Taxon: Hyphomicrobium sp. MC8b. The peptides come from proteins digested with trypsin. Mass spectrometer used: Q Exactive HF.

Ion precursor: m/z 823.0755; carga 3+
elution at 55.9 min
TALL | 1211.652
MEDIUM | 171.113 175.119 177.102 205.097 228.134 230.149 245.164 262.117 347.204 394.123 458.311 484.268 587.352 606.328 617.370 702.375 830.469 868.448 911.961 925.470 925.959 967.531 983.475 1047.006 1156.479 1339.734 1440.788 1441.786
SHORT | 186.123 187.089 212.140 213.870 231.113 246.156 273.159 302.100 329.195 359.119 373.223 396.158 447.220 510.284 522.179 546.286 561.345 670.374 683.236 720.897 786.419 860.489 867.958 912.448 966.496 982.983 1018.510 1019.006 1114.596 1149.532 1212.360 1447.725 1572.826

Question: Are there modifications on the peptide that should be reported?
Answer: None.

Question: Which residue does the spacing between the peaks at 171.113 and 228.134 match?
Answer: A residue mass of 57.021, that of glycine (G), matches the observed gap of 57.021.

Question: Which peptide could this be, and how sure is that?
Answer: GLGFGADDYMTKPFHKDELVAR
Reliability: 0.99

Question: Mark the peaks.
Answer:
171.113 → b2
175.119 → y1
177.102 → int. GF-CO
205.097 → int. GF
212.140 → int. TK-H2O
228.134 → b3
230.149 → int. TK
246.156 → y2
262.117 → int. GFG
302.100 → int. ADD
359.119 → int. GADD
373.223 → int. KPF
394.123 → int. DDY
396.158 → int. YMT
458.311 → y4
484.268 → y8(2+)
510.284 → int. KPFH
587.352 → y5
606.328 → y10(2+)
670.374 → y11(2+)
702.375 → y6
720.897 → y12(2+)
786.419 → y13(2+)
830.469 → y7
867.958 → y14(2+)
925.470 → y15(2+)
967.531 → y8
982.983 → y16(2+)
1018.510 → y17(2+)
1019.006 → y17(2+) 13C
1047.006 → y18(2+)
1114.596 → y9
1211.652 → y10
1339.734 → y11
1440.788 → y12
1441.786 → y12 13C

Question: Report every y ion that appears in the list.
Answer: y1, y2, y4, y5, y6, y7, y8, y9, y10, y11, y12, y13, y14, y15, y16, y17 and y18.

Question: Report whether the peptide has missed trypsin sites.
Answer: 1 altogether: after K16.